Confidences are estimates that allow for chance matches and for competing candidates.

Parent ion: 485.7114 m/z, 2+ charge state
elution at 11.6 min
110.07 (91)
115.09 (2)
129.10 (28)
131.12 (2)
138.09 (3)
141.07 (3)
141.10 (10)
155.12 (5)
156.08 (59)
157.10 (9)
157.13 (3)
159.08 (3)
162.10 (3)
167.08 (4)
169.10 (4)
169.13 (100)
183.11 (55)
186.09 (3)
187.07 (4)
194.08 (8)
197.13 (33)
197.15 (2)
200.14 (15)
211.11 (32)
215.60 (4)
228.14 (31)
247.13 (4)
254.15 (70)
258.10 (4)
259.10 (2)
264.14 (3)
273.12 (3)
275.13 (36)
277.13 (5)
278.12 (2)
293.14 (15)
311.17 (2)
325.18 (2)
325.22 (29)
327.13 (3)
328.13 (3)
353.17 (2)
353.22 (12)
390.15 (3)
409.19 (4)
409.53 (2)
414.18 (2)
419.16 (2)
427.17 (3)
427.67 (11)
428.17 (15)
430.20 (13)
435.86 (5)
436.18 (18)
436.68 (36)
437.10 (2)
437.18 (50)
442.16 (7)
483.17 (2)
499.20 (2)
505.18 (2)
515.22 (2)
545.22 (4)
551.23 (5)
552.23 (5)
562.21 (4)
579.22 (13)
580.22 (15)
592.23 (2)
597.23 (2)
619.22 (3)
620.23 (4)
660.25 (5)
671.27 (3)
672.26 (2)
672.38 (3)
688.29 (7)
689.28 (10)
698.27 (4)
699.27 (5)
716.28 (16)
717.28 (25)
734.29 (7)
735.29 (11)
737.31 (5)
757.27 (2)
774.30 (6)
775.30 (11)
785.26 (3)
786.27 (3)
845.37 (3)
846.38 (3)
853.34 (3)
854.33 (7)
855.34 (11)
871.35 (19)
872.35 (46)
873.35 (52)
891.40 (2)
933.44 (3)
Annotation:
156.08: y1 +H
293.14: y2 +H
430.20: y3 +H
545.22: y4 +D
273.12: y4 2+
660.25: y5 +D
774.30: y6 +N
871.35: y7 +P
436.18: y7 2+
197.13: b2 +VP
311.17: b3 +N
275.13: y2-H2O
757.27: y6-NH3
853.34: y7-H2O
854.33: y7-NH3
427.17: y7-H2O 2+
169.13: a2
327.13: int. PND
390.15: int. DHH
442.16: int. PNDD
505.18: int. DDHH
579.22: int. PNDDH
716.28: int. PNDDHH
110.07: immonium H
Interpretation: VPNDDHHH
Confidence: very high
Other candidates: none
Elemental formula: C40H55N15O14
Intensity explained: 38%
Protein match: Cytochrome c oxidase subunit 4, mitochondrial (COX4, P04037)
Order not shown by the fragments: none

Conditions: Species: Saccharomyces cerevisiae. Experimental condition: material: mitochondria; genotype: fmp40 deletion; method: Orbitrap Exploris 480, DDA positive mode. Protease used: trypsin. Method used for fragmentation: HCD.